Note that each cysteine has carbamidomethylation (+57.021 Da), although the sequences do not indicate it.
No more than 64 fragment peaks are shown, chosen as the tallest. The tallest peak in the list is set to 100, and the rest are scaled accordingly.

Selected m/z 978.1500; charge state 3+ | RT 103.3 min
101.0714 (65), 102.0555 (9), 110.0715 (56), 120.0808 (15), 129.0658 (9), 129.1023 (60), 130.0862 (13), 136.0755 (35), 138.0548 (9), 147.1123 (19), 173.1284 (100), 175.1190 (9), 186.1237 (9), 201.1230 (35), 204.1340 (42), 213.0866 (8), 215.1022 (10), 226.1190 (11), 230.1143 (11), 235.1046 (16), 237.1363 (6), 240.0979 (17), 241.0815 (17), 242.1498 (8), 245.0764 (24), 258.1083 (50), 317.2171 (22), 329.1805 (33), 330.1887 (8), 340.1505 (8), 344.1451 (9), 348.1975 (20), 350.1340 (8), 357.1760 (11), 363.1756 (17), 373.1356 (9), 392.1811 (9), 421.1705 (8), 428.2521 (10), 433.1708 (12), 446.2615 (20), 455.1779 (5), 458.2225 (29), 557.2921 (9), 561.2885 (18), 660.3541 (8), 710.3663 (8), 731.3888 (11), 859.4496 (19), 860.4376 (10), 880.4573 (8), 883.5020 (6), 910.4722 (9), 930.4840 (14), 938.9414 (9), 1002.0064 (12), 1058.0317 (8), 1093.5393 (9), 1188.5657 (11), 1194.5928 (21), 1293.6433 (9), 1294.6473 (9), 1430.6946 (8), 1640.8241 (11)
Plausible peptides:
1) SLQEVDEQ(deam)PQHPLHVTYAGAAVDELGK: 80%
2) SLQEVDEQPQ(deam)HPLHVTYAGAAVDELGK: 15%
These differ only in where the modification sits.
Protein match: Phosphatidylethanolamine-binding protein 1 (PEBP1, P30086); Position in protein: 13-39; Protein's organism: Homo sapiens
Marked peaks under the best match: Imm-Q at 101.0714 | Imm-E at 102.0555 | Imm-H at 110.0715 | int(AG) at 129.0658 | y1-H2O at 129.1023 | y1-NH3 at 130.0862 | Imm-Y at 136.0755 | y1 at 147.1123 | a2 at 173.1284 | y2-H2O at 186.1237 | b2 at 201.1230 | y2 at 204.1340 | int(VD) at 215.1022 | int(PQ) at 226.1190 | int(QE-CO) at 230.1143 | int(YA) at 235.1046 | int(QE-H2O) at 240.0979 | int(LQ) at 242.1498 | int(DE) at 245.0764 | int(QE) at 258.1083 | y3 at 317.2171 | b3 at 329.1805 | int(EVD) at 344.1451 | int(QEV) at 357.1760 | int(PQH) at 363.1756 | y4-H2O at 428.2521 | y4 at 446.2615 | b4 at 458.2225 | b5 at 557.2921 | y5 at 561.2885 | y6 at 660.3541 | int(PQHPLH) at 710.3663 | y7 at 731.3888 | y9 at 859.4496 | y17-H2O^2 at 880.4573 | y10 at 930.4840 | y19^2 at 1002.0064 | y20-NH3^2 at 1058.0317 | y11 at 1093.5393 | y22^2 at 1188.5657 | y12 at 1194.5928

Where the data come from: Sampled organism(s): Homo sapiens. Cytoplasmic protein fraction of PBMCs, tryptic digest, shotgun LC-MS/MS on a Q Exactive. Sample conditions: material: peripheral blood mononuclear cells; treatment: inflammatory stimulation plus dexamethasone; extract: cytoplasmic proteins. MS2 fragmentation method: HCD.